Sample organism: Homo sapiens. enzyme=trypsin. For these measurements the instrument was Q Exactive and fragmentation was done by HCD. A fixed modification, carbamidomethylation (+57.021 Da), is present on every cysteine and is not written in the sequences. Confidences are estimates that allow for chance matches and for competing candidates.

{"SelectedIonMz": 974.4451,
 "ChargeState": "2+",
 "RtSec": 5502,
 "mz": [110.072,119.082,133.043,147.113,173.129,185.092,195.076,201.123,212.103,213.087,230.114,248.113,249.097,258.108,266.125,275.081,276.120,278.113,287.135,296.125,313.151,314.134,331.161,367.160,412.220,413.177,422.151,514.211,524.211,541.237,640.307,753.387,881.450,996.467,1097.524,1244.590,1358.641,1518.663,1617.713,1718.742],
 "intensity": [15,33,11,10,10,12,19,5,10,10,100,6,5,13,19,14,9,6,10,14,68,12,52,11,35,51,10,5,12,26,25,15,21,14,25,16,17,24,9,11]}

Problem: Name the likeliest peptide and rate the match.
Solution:
  TQTVCNFTDGALVQHQE: very strong

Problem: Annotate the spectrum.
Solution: 276.12 (y2+); 413.18 (y3+); 541.24 (y4+); 640.31 (y5+); 753.39 (y6+); 881.45 (y8+); 996.47 (y9+); 1097.52 (y10+); 1244.59 (y11+); 1358.64 (y12+); 1518.66 (y13+); 1617.71 (y14+); 230.11 (b2+); 331.16 (b3+); 258.11 (y2-H2O+); 524.21 (y4-NH3+); 212.10 (b2-H2O+); 213.09 (b2-NH3+); 313.15 (b3-H2O+); 314.13 (b3-NH3+); 412.22 (b4-H2O+); 173.13 (internal TV-CO); 201.12 (internal TV); 266.13 (internal QH); 275.08 (internal CN); 422.15 (internal CNF); 110.07 (immonium H); 133.04 (immonium C(cam))

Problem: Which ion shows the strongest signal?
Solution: The ion b2+ gives the peak at m/z 230.114; it corresponds to the first 2 residues (TQ), charge 1+.

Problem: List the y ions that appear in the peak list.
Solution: y2, y3, y4, y5, y6, y8, y9, y10, y11, y12, y13 and y14.

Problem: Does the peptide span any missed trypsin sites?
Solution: No missed sites.